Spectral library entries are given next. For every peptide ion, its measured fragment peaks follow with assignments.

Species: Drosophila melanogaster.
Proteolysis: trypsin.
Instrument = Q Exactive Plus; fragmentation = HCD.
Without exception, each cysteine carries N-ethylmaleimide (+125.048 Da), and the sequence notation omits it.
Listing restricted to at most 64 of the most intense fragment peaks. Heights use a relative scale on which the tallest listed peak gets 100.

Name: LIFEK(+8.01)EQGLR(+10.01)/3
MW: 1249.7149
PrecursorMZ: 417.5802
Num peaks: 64
87.10 6
90.10 8
97.24 3
101.07 2 imm(Q)
102.06 3 imm(E)
110.07 3
120.08 47 imm(F)
129.10 9
130.09 3
132.10 2
136.08 8
137.10 2
137.12 31
143.12 16 int GL-CO
147.11 5
155.08 5
155.13 6
169.10 9
171.11 5 int GL
173.13 6
175.12 8
185.13 9 y_1
186.09 2
187.11 10
187.14 8
199.18 72 a_2
201.12 7
215.10 11
215.14 2
227.08 4
227.18 15 b_2
233.17 6 int IF-CO
235.11 7
248.15 7
249.12 21 int FE-CO
261.16 3 int IF
277.12 11 int FE
318.15 3
355.23 7 y_3
365.71 7
374.23 4
374.73 29 y_6++
383.74 10
409.22 2
430.24 13 y_7-H2O++
439.25 13 y_7++
440.28 3
483.29 12 y_4
488.81 6
494.77 4
503.77 4 y_8-H2O++
508.81 2
512.28 9
512.78 100 y_8++
517.32 87
542.27 4 int FEK(+8.01)E
565.83 14
569.32 18 y_9++
574.83 44
612.33 25 y_5
665.35 10
747.44 3
748.44 28 y_6
877.49 9 y_7
Estimated confidence: very strong, 99%